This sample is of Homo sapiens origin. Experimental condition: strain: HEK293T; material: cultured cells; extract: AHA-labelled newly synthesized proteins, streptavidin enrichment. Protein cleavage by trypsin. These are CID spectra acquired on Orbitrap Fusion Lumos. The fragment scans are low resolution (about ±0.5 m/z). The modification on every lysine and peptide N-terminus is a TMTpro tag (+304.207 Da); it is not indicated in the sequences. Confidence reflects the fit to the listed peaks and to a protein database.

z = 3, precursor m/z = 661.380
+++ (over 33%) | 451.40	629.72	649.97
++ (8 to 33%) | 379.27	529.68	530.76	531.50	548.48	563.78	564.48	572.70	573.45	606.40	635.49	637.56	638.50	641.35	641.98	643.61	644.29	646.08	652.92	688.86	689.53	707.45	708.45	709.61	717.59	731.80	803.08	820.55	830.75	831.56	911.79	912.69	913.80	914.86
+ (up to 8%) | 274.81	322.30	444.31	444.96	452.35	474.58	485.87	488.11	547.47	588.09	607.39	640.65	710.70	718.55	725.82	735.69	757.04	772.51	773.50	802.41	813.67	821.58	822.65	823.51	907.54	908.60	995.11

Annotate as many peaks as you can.
y(2)+ +FR (322.30) | y(3)+ +G (379.27) | y(5)+ +NL (606.40) | y(6)+ +T (707.45) | y(7)+ +I (820.55) | y(8)+ +S (907.54) | y(10)++ +ST (548.48) | b(2)+ +LI (531.50) | b(4)+ +AD (717.59) | b(5)+ +L (830.75) | b(10)++ (638.50) | b(11)++ +T (688.86) | b(10)-H2O++ (629.72)

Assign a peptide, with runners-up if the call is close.
LIADLGSTSITNLGFR (very strong, 99%)

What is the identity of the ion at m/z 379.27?
The signal at m/z 379.27 corresponds to y(3)+, namely the last 3 residues (GFR), charge 1+.

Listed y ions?
y2, y3, y5, y6, y7, y8 and y10.

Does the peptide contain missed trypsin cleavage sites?
No missed cleavages.

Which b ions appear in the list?
b2, b4, b5, b10 and b11.